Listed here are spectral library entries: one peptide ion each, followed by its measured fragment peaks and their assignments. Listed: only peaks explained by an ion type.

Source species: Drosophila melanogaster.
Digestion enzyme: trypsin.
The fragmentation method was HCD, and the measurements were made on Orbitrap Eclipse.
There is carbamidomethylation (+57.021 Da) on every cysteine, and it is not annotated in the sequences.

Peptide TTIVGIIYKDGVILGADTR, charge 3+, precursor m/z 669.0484
-----
157.097 : 91 "VG internal"
171.112 : 93 "GI internal"
175.107 : 151 "a2+"
175.119 : 196 "y1+"
185.092 : 251 "b2-H2O+"
185.164 : 93 "IV-CO internal"
187.144 : 89 "TI-CO internal"
197.128 : 147 "TI-H2O internal"
199.180 : 122 "II-CO internal"
203.102 : 277 "b2+"
213.160 : 58 "IV internal"
215.139 : 58 "TI internal"
227.176 : 56 "II internal"
270.182 : 176 "IVG internal"
276.167 : 925 "y2+"
284.197 : 193 "GII internal"
292.165 : 162 "YK internal"
298.176 : 530 "b3-H2O+"
316.186 : 201 "b3+"
383.264 : 85 "IVGI internal"
454.264 : 75 "b5-H2O+"
462.231 : 86 "y4+"
519.252 : 999 "y5+"
544.306 : 64 "b10-NH3++"
567.344 : 72 "b6-H2O+"
572.821 : 70 "y11++"
573.319 : 82 "y11++ isotope"
632.335 : 651 "y6+"
654.351 : 244 "y12++"
698.442 : 87 "b7+"
745.418 : 456 "y7+"
795.944 : 345 "y15++"
827.468 : 76 "y8-NH3+"
845.479 : 399 "y16++"
901.507 : 300 "y9+"
902.019 : 160 "y17++"
1016.534 : 532 "y10+"
1144.628 : 231 "y11+"
1161.651 : 135 "b11+"
1260.716 : 211 "b12+"
1307.692 : 317 "y12+"
1420.770 : 94 "y13+"
-----
Match confidence: firm, 99%